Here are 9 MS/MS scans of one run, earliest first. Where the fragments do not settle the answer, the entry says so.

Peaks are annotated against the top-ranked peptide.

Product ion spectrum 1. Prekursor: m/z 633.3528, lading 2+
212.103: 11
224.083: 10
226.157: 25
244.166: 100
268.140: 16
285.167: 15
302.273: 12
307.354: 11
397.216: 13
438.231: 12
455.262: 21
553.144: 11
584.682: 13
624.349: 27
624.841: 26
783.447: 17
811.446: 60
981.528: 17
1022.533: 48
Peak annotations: 212.103 is internal PN, 226.157 is y2-18, 244.166 is y2, 268.140 is b2-17, 285.167 is b2, 397.216 is b6-18^2+, 438.231 is y4-17, 455.262 is y4, 624.349 is precursor-18^2+, 624.841 is precursor-17^2+, 783.447 is a6, 811.446 is b6, 981.528 is y8, 1022.533 is b8
Putative peptide: QRPK(+72.02)TQPNPK
Assignment confidence: 0.40
Measured neutral mass: 1264.691 Da

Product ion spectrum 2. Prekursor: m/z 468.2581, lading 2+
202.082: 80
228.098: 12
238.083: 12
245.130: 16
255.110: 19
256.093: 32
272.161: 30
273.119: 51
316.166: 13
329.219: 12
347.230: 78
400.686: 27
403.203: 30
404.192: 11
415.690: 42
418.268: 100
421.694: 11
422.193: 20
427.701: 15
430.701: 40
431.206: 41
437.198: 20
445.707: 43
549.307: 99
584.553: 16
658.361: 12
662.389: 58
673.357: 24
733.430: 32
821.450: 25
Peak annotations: 202.082 is b2, 245.130 is internal LM, 255.110 is b3-18, 256.093 is b3-17, 272.161 is internal AK(+72.02), 273.119 is b3, 329.219 is y2-18, 347.230 is y2, 403.203 is internal MAK(+72.02), 418.268 is y3, 549.307 is y4, 662.389 is y5, 733.430 is y6
Putative peptide: NSALMAK(+72.02)K as its M+1 isotope
Assignment confidence: 0.65
Also possible: NSALMAKK(+72.02) as its M+1 isotope [0.05]
The doubt is over which residue is modified.
Measured neutral mass: 934.502 Da (M+1 peak)

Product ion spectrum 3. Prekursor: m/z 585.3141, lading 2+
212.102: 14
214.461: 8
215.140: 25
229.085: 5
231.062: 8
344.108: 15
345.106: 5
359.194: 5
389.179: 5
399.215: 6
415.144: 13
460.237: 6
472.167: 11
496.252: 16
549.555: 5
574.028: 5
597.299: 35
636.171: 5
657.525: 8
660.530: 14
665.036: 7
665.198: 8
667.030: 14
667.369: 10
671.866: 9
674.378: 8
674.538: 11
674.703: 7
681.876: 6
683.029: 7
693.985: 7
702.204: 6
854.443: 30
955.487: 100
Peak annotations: 215.140 is b2, 359.194 is internal TGK(+72.02), 399.215 is y6^2+, 496.252 is y4, 597.299 is y5, 674.378 is b6, 854.443 is y7, 955.487 is y8
Putative peptide: TITGK(+72.02)TFSSR
Assignment confidence: 0.75
Measured neutral mass: 1168.614 Da

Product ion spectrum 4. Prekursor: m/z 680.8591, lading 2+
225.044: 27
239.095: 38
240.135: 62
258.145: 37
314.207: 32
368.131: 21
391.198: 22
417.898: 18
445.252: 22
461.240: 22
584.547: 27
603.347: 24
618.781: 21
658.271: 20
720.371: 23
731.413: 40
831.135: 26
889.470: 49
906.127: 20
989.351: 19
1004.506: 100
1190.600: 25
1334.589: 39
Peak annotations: 240.135 is b3-18, 258.145 is b3, 603.347 is y4, 731.413 is y5, 889.470 is y7, 1004.506 is y8, 1190.600 is y10
Putative peptide: GLSVDSAQEVK(+72.02)R
Assignment confidence: 0.85
Molecular formula: C56H97N17O22; Monoisotopic mass: 1359.6994 Da; Precursor error: +3.1 ppm; Organism: Homo sapiens; Measured neutral mass: 1359.704 Da; Residues whose order the peaks leave open: G1-L2, S6-A7, E9-R12

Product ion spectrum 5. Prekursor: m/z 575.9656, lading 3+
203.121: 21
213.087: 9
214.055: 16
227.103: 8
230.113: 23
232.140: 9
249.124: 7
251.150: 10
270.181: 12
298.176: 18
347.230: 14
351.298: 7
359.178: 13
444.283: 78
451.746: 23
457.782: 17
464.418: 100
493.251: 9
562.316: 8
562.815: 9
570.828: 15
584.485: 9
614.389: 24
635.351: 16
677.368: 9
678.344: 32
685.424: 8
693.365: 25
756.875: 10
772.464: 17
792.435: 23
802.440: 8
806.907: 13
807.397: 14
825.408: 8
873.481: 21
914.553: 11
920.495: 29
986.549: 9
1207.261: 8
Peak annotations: 562.316 is y9^2+, 562.815 is y9^2+ isotope, 802.440 is y6, 806.907 is y14^2+, 873.481 is y7, 986.549 is y8
Putative peptide: ITDESGHLAEK(+72.02)ALNR
Assignment confidence: 0.35
Measured neutral mass: 1724.875 Da

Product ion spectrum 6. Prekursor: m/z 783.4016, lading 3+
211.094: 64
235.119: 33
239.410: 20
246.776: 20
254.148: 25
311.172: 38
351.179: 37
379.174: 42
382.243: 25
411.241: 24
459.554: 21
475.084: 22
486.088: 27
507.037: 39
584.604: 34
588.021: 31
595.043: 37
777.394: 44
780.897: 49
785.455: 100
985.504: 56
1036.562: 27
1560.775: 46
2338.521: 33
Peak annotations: 235.119 is internal PH, 311.172 is internal PGVG, 351.179 is a4, 379.174 is b4, 777.394 is precursor-18^3+, 780.897 is y12^2+, 785.455 is y6, 985.504 is y17^2+, 1036.562 is y8, 1560.775 is y12
Putative peptide: GSPHPGVGVPTYYNHPEALK(+72.02)R
Assignment confidence: 0.35
Measured neutral mass: 2347.183 Da

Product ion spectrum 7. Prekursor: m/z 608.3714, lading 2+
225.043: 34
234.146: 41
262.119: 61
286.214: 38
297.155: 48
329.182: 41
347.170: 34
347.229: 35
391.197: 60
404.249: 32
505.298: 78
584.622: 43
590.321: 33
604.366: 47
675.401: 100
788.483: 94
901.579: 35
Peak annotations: 297.155 is b3-18, 329.182 is internal SQL, 347.229 is y2, 404.249 is y3, 505.298 is y4, 604.366 is y5, 675.401 is y6, 788.483 is y7, 901.579 is y8
Putative peptide: VSQLLAVTGK(+72.02)K
Assignment confidence: 0.80
Also possible: VSQLLAVTGKK(+72.02) [0.10]
The doubt is over which residue is modified.
Organism: Homo sapiens; Measured neutral mass: 1214.728 Da

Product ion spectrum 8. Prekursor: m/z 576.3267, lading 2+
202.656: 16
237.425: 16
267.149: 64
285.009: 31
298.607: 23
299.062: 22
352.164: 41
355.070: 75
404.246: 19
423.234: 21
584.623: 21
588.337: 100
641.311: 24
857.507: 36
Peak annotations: 267.149 is a2, 352.164 is b3, 404.246 is y3, 588.337 is y5, 857.507 is y8
Putative peptide: FFGVIPSGK(+72.02)K
Assignment confidence: 0.35
Measured neutral mass: 1150.639 Da

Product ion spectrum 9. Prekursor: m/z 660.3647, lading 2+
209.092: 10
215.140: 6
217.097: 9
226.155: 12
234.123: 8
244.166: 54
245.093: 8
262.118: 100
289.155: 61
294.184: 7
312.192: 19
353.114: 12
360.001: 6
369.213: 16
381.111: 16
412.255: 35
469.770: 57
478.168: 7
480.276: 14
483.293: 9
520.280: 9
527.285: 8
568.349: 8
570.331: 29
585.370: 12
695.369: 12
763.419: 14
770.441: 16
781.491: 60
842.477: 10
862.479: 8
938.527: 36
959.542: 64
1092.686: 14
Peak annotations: 234.123 is a2, 245.093 is b2-17, 262.118 is b2, 480.276 is y8^2+, 763.419 is y6, 862.479 is y7, 959.542 is y8
Putative peptide: FNVPVSLESK(+72.02)K
Assignment confidence: 0.30
Also possible: FNVPVSLESKK(+72.02) [0.05]
The doubt is over which residue is modified.
Measured neutral mass: 1318.715 Da

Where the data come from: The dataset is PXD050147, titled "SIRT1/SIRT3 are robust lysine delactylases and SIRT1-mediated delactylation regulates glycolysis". In terms of species, the sample is from Homo sapiens. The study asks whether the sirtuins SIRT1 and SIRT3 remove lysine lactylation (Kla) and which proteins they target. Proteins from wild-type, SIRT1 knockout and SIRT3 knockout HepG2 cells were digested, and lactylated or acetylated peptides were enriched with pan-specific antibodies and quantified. Recorded for this sample: strain: HepG2; material: cells; health: hepatoblastoma; genotype: SIRT1 knockout; extract: lysine lactylation peptide enrichment (pan anti-Kla). Proteolytic enzyme: trypsin. The fragmentation method was HCD, and the measurements were made on Q Exactive HF.